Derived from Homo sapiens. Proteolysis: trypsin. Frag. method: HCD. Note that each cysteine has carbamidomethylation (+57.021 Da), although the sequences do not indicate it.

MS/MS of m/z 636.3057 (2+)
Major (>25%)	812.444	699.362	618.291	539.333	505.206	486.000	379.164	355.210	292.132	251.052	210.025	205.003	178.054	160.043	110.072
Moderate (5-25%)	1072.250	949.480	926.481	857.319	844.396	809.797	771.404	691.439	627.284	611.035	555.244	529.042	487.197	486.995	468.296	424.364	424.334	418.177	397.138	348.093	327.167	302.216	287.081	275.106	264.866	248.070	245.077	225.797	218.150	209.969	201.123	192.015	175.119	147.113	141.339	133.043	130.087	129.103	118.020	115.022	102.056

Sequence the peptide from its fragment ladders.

Taking the precursor at m/z 636.3057 with its charge of 2+, we get a neutral mass of 1270.597 Da.

From a start of water plus a proton (19.018), the y ions read from the C-terminal end:
y1 147.113: +128.095 = K
y2 218.150: +71.037 = A
y3 355.210: +137.060 = H
y4 468.296: +113.086 = L/I
y5 539.333: +71.037 = A
y6 699.362: +160.029 = C(+57.02)
y7 812.444: +113.082 = L/I
y8 926.481: +114.037 = N
Remainder from the last y ion to MH+: 345.12 = an unread stretch

Putting the steps together: (345.12 Da)NLCALHAK. This is not a full sequence. Read L as L or I.

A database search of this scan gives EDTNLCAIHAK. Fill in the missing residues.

345.12 Da is EDT, whose residues add up to 345.117.
Whole peptide: calculated 1270.598 Da, measured 1270.597.

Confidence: high, 99%
Interpreted peaks: a1 at 102.06, immonium H at 110.07, y1-H2O at 129.10, y1-NH3 at 130.09, immonium C(cam) at 133.04, y1 at 147.11, y2-NH3 at 201.12, y2 at 218.15, b2 at 245.08, y3 at 355.21, y4 at 468.30, y5 at 539.33, b5-H2O at 555.24, y6 at 699.36, y7 at 812.44, y8 at 926.48